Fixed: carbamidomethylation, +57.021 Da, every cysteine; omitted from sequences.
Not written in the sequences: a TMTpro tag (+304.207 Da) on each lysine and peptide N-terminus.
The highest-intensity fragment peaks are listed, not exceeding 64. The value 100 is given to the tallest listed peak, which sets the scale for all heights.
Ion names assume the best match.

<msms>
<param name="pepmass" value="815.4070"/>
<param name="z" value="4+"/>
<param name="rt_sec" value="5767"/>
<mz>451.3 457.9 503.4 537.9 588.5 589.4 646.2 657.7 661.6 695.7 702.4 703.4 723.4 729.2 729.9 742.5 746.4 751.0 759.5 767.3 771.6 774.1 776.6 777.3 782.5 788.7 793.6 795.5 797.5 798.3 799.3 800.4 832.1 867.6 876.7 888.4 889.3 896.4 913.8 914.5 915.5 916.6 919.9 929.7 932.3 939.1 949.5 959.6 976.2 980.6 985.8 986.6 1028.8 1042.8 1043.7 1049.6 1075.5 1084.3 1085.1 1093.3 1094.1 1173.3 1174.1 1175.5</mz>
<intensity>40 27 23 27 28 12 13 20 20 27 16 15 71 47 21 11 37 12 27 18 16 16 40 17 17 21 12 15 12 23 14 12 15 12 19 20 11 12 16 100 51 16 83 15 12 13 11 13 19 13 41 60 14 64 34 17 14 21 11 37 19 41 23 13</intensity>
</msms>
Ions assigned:
mz,ion
503.4,y(5)
914.5,y(9)
457.9,y(9) 2+
537.9,y(10) 2+ +C
1175.5,y(11) +T
929.7,b(12) 2+
1042.8,b(14) 2+ +IL
1093.3,b(15) 2+ +T
1173.3,b(16) 2+ +C
915.5,y(9) isotope
ID: DYEFMWNPHLGYILTCPSNLGTGLR (strong)
Calculated mass: 3257.5963 Da; Precursor mass error: +0.8 ppm; Intensity explained: 25%; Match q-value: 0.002; Neutral mass: 3257.599 Da; Order not fixed by the main ion series: D1-Y12, P17-L20, G21-R25

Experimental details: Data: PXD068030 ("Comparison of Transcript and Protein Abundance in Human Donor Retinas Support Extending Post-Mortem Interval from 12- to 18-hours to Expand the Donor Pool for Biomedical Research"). organism=Homo sapiens. Sample conditions: material: retina (macular punch inferior to fovea); mixed in multiplex: post-mortem interval 12 h and 18 h, 7 donors; fraction: high pH fraction 32% acetonitrile. The digest was prepared with trypsin. Instrument and fragmentation method: Orbitrap Eclipse, CID. Low-resolution MS/MS; allow 0.5 m/z on fragment masses.